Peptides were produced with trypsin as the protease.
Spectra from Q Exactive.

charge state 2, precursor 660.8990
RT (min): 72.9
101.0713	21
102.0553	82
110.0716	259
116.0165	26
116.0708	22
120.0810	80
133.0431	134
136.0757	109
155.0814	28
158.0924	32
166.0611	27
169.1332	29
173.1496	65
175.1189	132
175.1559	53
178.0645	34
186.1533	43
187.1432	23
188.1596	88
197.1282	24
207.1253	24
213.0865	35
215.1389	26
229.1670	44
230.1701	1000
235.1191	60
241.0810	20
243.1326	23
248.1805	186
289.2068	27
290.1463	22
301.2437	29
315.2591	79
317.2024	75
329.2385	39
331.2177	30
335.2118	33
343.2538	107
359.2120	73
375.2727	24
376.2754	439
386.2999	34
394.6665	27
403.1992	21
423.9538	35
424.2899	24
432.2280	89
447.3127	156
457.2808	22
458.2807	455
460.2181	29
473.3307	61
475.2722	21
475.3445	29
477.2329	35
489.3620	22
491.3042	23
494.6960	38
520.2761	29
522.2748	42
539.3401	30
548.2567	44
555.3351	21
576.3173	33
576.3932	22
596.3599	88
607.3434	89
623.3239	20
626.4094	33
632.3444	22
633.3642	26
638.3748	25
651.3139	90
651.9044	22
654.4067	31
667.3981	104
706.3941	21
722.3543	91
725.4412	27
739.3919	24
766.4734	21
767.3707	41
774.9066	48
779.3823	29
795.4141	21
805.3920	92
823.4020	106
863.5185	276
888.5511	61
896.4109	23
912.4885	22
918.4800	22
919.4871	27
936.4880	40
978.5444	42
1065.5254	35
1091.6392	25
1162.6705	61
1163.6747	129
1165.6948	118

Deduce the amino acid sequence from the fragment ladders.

Precursor record: m/z 660.8990 | charge 2+ | neutral mass 1319.783 Da.

For the y series, read from the C-terminus and start from water plus a proton (19.018):
y1 376.2754: +357.2576 = K(+229.16)
y2 539.3401: +163.0647 = Y
y3 596.3599: +57.0198 = G
y4 667.3981: +71.0382 = A
y5 766.4734: +99.0753 = V
y6 863.5185: +97.0451 = P
y7 978.5444: +115.0259 = D
Final y -> MH+: 342.25 = L/I with the terminal +229.16

For the b series, read from the N-terminus and start from a proton (1.007):
b1 343.2538: +342.2465 = L/I with the terminal +229.16
b2 458.2807: +115.0269 = D
b3 555.3351: +97.0544 = P
b4 654.4067: +99.0716 = V
b5 725.4412: +71.0345 = A
MH+ minus water minus the last b ion: 577.34 = an unresolved gap

The matched peptide is (tmt)-LDPVAGYK(tmt), calculated mass 1319.785 Da. The steps do not tell L from I, so the letters chosen there are not shown by the ladders.

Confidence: 0.99
Labelled peaks: 136.08 -> imm Y; 230.17 -> tag ion; 315.26 -> a1; 343.25 -> b1; 376.28 -> y1; 458.28 -> b2; 539.34 -> y2; 555.34 -> b3; 596.36 -> y3; 626.41 -> a4; 654.41 -> b4; 667.40 -> y4; 725.44 -> b5; 766.47 -> y5; 863.52 -> y6; 978.54 -> y7